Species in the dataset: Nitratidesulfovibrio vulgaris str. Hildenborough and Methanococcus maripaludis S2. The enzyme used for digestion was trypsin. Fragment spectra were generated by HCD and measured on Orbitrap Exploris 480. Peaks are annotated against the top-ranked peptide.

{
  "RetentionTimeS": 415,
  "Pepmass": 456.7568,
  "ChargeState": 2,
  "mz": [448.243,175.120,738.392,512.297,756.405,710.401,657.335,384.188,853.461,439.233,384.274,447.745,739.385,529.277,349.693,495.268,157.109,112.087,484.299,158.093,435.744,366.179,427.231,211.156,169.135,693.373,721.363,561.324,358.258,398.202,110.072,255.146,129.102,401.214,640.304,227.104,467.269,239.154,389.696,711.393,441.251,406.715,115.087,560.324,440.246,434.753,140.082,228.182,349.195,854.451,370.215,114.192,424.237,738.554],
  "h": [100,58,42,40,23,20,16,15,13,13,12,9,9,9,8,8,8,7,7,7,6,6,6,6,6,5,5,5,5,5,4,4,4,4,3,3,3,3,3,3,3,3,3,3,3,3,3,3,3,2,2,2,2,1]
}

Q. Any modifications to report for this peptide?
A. No.

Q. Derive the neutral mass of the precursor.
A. Applying (m/z − 1.00728) × 2 yields 911.499 Da.

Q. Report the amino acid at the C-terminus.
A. It is arginine (R).

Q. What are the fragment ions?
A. 175.120 y1, 401.214 y3, 529.277 y5, 657.335 y6, 756.405 y7, 512.297 b5, 738.392 b7, 157.109 y1-H2O, 158.093 y1-NH3, 384.188 y3-NH3, 640.304 y6-NH3, 739.385 y7-NH3, 239.154 b2-NH3, 424.237 b4-NH3, 495.268 b5-NH3, 721.363 b7-NH3, 228.182 a2, 484.299 a5, 710.401 a7, 447.745 precursor-H2O++, 448.243 precursor-NH3++, 227.104 int(PE), 112.087 Imm-R-NH3

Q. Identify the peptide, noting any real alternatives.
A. RVQGAPER - very high, 99%

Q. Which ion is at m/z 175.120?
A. Ion y1 is the peak at m/z 175.120: the last residue (R), charge 1+.

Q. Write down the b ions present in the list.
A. b5 and b7.